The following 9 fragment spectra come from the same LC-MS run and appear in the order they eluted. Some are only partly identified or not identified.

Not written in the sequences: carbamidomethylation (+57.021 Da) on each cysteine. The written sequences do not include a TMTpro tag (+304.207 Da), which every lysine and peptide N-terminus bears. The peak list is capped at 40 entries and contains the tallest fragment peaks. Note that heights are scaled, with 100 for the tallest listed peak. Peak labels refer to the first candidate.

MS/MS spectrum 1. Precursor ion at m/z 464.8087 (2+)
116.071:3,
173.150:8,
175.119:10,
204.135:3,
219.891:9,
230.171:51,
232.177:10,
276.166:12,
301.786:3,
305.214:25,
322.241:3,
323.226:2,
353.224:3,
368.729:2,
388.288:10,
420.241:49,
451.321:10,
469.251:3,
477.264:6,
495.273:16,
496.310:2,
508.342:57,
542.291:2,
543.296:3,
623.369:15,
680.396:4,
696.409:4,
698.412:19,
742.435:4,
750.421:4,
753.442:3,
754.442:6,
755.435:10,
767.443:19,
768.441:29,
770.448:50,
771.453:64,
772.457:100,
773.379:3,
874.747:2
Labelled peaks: none
Top hit: no reliable match

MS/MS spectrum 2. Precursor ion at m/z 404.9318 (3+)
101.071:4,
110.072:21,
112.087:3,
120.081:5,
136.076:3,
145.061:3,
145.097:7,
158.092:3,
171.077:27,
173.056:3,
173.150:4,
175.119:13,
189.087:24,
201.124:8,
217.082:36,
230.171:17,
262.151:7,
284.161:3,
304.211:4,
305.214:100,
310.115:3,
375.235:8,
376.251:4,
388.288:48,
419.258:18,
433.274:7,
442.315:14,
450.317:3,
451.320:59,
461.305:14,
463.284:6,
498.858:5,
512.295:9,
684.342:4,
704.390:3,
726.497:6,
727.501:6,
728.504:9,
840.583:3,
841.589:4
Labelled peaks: none
Top hit: none found

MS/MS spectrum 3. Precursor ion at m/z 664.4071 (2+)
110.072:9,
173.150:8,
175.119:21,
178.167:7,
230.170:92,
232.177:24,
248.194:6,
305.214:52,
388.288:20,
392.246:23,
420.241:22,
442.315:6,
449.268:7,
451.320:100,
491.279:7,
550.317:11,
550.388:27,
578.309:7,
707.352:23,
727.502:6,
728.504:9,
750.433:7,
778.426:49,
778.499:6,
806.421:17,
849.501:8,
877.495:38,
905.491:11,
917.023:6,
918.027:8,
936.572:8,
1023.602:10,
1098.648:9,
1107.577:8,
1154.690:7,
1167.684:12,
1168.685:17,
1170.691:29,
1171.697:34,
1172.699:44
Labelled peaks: y1+ at 451.32, y2+ at 550.39, y4+ at 778.50, y6+ at 936.57, b1+ at 392.25, b2+ at 449.27, b3+ at 550.32, b5+ at 778.43, b6+ at 877.50, a5+ at 750.43, a6+ at 849.50, tag ion at 305.21
Top hit: SGTDLVK
Reliability: 60%
Lower-ranked matches: none

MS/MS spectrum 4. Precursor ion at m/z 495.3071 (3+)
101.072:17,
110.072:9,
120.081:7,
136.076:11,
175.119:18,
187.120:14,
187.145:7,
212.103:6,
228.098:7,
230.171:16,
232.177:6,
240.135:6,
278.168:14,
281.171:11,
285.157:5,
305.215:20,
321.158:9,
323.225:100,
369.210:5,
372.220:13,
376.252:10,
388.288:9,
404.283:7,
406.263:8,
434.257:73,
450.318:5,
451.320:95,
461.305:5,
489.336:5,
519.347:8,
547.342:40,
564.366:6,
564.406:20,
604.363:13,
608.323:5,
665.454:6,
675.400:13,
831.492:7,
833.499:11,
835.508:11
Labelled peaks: y1+ at 451.32, y2+ at 564.41, y3+ at 665.45, b1+ at 434.26, b2+ at 547.34, b3+ at 675.40, a1+ at 406.26, a2+ at 519.35, imm(Q) at 101.07, tag ion at 305.22
Top hit: EIQSGTLK
Reliability: 85%
Lower-ranked matches: none
Explained intensity: 46%

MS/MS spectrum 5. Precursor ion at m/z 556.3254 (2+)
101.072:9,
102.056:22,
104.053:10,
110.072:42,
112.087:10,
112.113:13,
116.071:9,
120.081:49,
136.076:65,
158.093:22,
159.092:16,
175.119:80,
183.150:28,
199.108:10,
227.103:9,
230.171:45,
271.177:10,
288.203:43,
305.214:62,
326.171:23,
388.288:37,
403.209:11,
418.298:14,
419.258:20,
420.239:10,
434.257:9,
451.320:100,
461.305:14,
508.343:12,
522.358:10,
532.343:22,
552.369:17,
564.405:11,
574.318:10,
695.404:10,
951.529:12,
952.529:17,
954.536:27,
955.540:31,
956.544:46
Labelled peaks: none
Top hit: unknown

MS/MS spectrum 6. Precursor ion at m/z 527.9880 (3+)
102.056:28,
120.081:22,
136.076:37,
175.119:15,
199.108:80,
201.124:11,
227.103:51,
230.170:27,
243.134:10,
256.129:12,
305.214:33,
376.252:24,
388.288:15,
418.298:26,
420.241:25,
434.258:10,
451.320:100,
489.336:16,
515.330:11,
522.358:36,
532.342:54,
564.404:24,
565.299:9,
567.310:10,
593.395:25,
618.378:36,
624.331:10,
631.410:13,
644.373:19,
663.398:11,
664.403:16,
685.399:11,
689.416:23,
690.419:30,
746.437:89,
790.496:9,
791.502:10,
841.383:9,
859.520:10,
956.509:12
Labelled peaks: none
Top hit: no reliable match

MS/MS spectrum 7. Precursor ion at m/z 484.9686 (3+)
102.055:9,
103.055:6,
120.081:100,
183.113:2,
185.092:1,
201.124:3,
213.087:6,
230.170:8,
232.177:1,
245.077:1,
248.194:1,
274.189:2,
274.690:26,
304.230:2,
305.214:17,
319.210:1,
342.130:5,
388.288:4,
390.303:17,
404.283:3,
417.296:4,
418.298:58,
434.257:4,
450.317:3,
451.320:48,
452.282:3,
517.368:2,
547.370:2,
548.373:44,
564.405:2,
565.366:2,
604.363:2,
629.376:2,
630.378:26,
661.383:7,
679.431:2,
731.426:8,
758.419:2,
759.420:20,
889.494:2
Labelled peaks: y1+ at 451.32, y2+ at 564.41, y3+ at 679.43, b1+ at 434.26, b3+ at 604.36, b4+ at 661.38, b6+ at 889.49, y2-NH3++ at 274.19, imm(E) at 102.06, tag ion at 305.21
Top hit: ELGGIDIK
Reliability: 90%
Lower-ranked matches: none
Explained intensity: 21%

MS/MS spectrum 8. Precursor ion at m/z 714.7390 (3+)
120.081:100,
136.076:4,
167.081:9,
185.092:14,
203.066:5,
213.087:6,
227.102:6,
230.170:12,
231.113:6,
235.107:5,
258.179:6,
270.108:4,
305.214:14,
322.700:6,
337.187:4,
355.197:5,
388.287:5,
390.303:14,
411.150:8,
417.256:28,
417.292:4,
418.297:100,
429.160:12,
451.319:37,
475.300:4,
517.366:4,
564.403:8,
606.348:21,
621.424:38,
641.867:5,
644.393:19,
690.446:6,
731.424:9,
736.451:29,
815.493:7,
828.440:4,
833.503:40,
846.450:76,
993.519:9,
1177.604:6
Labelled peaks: none
Top hit: no reliable match

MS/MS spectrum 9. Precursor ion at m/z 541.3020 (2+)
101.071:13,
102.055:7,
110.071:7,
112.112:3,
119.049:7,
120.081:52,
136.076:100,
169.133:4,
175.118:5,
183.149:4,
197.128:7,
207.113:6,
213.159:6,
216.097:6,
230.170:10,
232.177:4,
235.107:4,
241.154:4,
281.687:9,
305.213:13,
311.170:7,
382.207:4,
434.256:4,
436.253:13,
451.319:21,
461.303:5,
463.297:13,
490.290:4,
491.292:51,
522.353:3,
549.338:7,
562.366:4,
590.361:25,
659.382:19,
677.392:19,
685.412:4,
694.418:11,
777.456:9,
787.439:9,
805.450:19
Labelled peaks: none
Top hit: no confident match

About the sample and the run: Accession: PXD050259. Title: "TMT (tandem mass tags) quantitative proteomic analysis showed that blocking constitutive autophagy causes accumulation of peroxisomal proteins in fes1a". Species: Arabidopsis thaliana. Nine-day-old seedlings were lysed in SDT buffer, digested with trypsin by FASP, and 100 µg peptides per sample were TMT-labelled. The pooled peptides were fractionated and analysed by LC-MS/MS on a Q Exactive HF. Proteins were proteolysed with trypsin. Measured on Q Exactive HF (HCD).